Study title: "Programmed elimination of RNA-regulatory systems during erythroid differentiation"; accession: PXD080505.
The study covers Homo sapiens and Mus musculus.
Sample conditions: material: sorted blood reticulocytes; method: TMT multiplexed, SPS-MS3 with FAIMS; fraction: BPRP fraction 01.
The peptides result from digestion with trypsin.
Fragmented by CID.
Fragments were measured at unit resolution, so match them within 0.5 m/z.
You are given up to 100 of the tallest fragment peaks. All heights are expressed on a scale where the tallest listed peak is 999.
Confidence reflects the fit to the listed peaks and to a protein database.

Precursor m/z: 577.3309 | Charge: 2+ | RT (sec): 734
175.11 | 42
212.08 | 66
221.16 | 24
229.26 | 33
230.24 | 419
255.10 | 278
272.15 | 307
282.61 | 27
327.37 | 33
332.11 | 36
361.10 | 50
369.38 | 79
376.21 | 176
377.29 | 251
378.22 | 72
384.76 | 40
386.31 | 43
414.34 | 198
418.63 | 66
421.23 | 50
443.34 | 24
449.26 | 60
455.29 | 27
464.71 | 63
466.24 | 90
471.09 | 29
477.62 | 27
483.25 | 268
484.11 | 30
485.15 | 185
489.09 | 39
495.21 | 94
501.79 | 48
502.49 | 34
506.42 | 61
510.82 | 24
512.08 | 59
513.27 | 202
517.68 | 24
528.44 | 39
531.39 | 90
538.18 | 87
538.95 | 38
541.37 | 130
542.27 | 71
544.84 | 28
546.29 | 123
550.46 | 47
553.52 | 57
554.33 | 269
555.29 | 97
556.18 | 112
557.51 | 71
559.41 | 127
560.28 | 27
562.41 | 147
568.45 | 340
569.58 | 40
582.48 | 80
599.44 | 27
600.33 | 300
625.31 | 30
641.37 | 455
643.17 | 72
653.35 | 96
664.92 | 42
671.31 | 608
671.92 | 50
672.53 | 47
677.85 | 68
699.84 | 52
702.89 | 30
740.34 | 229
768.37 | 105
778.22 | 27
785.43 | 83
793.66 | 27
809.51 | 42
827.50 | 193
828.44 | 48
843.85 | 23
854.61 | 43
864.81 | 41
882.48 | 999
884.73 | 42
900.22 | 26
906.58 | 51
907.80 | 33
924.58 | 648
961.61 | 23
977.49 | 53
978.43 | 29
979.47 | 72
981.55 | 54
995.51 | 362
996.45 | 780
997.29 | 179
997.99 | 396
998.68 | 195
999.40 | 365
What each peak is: y_1 175.11 | y_2-NH3 255.10 | y_2 272.15 | b_2 or y_8 2+ 414.34 | y_4-NH3 466.24 | y_4 483.25 | y_4 13C 484.11 | b_3-H2O 495.21 | b_3 513.27 | y_5 554.33 | y_5 13C 555.29 | parent-H2O 2+ 568.45 | b_4 600.33 | y_6 641.37 | b_5-H2O 653.35 | b_5 671.31 | y_7 740.34 | b_6 768.37 | y_8 827.50 | y_8 13C 828.44 | b_7 882.48 | b_8-H2O 961.61 | b_8 979.47
Suggested sequence: [TMT6plex]-PSVSAPNPR
Confidence in the match: 99%
Mods: a TMT 6/10/11-plex tag on the N-terminus; Calculated mass: 1152.6454 Da; Error: +1.6 ppm; Intensity explained: 42%; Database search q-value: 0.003; Protein: Valine--tRNA ligase (Vars1, Q9Z1Q9); Residues: 325-333; Neutral mass: 1152.647 Da; Order taken from the database: none